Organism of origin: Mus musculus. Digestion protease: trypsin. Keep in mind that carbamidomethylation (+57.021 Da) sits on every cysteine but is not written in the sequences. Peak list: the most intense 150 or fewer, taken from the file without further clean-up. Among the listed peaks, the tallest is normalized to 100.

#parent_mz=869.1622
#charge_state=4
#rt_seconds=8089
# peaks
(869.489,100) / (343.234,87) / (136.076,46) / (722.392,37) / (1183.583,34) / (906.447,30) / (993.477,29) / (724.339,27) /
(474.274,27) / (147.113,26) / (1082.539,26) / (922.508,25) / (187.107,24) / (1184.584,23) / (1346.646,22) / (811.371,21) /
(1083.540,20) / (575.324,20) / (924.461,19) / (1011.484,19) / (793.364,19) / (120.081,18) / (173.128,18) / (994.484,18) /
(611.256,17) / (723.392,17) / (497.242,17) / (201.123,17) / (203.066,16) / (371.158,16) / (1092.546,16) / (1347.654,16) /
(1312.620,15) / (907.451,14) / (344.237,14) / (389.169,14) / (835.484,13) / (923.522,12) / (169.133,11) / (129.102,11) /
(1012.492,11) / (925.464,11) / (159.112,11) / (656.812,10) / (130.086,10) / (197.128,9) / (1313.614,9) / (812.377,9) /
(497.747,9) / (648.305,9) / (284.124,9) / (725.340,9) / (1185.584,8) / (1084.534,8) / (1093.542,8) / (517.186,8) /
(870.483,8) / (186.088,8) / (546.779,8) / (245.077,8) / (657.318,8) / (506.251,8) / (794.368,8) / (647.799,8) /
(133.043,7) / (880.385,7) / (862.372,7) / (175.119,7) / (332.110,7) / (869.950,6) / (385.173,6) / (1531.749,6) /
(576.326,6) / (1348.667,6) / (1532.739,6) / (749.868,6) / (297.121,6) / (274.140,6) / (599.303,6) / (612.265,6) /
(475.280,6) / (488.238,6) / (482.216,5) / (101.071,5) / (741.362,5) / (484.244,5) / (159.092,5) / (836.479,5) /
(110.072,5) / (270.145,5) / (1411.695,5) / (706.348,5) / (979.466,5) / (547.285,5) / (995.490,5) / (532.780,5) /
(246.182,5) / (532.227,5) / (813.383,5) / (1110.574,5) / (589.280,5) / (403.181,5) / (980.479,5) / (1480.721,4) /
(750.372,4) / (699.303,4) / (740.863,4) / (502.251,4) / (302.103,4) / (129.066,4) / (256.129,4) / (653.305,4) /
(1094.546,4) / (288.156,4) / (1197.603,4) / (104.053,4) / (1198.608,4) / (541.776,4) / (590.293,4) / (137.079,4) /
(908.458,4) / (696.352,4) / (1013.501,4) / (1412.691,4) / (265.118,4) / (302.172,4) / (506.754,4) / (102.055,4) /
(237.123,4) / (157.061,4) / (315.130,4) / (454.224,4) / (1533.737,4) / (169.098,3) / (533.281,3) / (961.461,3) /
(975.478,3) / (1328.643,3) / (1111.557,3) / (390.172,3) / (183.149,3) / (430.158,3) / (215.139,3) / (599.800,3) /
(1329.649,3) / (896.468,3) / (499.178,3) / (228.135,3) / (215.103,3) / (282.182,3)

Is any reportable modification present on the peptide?
The answer is no.

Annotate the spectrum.
101.071 imm(Q) | 102.055 imm(E) | 104.053 imm(M) | 110.072 imm(H) | 120.081 imm(F) | 129.102 y(1)-H2O | 130.086 y(1)-NH3 | 133.043 imm(C(cam)) | 136.076 imm(Y) | 137.079 imm(Y)+i | 147.113 y(1) | 159.092 imm(W) | 159.112 SV-CO internal | 169.098 SV-H2O internal | 169.133 PV-CO internal | 173.128 LS-CO internal | 186.088 GQ internal | 187.107 SV internal | 197.128 PV internal | 201.123 LS internal | 203.066 SD internal | 215.103 DV internal | 237.123 YT-CO internal | 245.077 DE internal | 246.182 y(2) | 256.129 SVS-H2O internal | 265.118 YT internal | 270.145 SIS-H2O internal | 274.140 SVS internal | 288.156 SIS internal | 297.121 b(5)-H2O(2+) | 315.130 EGQ internal | 332.110 SDE internal | 343.234 y(3) | 344.237 y(3)+i | 389.169 SVSD internal | 390.172 SVSD internal+i | 403.181 SLSD internal | 430.158 DEGQ internal | 454.224 a(4) | 474.274 y(4) | 475.280 y(4)+i | 482.216 b(4) | 497.242 b(9)-H2O(2+) | 497.747 b(9)-H2O(2+)+i | 506.251 b(9)(2+) | 506.754 b(9)(2+)+i | 541.776 y(9)(2+) | 546.779 b(10)-H2O(2+) | 547.285 b(10)-H2O(2+)+i | 575.324 y(5) | 576.326 y(5)+i | 590.293 b(11)-H2O(2+) | 599.303 b(11)(2+) | 599.800 b(11)(2+)+i | 611.256 b(5) | 612.265 b(5)+i | 647.799 b(12)-H2O(2+) | 648.305 b(12)-H2O(2+)+i | 656.812 b(12)(2+) | 657.318 b(12)(2+)+i | 696.352 a(6) | 706.348 b(13)(2+) | 722.392 y(6) | 723.392 y(6)+i | 724.339 b(6) | 725.340 b(6)+i | 740.863 b(14)-H2O(2+) | 741.362 b(14)-H2O(2+)+i | 749.868 b(14)(2+) | 750.372 b(14)(2+)+i | 793.364 b(7)-H2O | 794.368 b(7)-H2O+i | 811.371 b(7) | 812.377 b(7)+i | 813.383 b(7)+2i | 835.484 y(7) | 896.468 a(8) | 906.447 b(8)-H2O | 907.451 b(8)-H2O+i | 908.458 b(8)-H2O+2i | 922.508 y(8) | 924.461 b(8) | 925.464 b(8)+i | 979.466 y(17)-H2O(2+) | 993.477 b(9)-H2O | 994.484 b(9)-H2O+i | 995.490 b(9)-H2O+2i | 1011.484 b(9) | 1012.492 b(9)+i | 1013.501 b(9)+2i | 1082.539 y(9) | 1083.540 y(9)+i | 1084.534 y(9)+2i | 1092.546 b(10)-H2O | 1093.542 b(10)-H2O+i | 1094.546 b(10)-H2O+2i | 1110.574 b(10) | 1183.583 y(10) | 1184.584 y(10)+i | 1185.584 y(10)+2i | 1197.603 b(11) | 1198.608 b(11)+i | 1312.620 b(12) | 1313.614 b(12)+i | 1328.643 y(11)-H2O | 1329.649 y(11)-H2O+i | 1346.646 y(11) | 1347.654 y(11)+i | 1348.667 y(11)+2i | 1411.695 b(13) | 1412.691 b(13)+i | 1480.721 b(14)-H2O | 1531.749 y(13) | 1532.739 y(13)+i | 1533.737 y(13)+2i

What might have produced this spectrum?
* ASWHELSISVSDVSLSDEGQYTCSLFTMPVK, probability 99%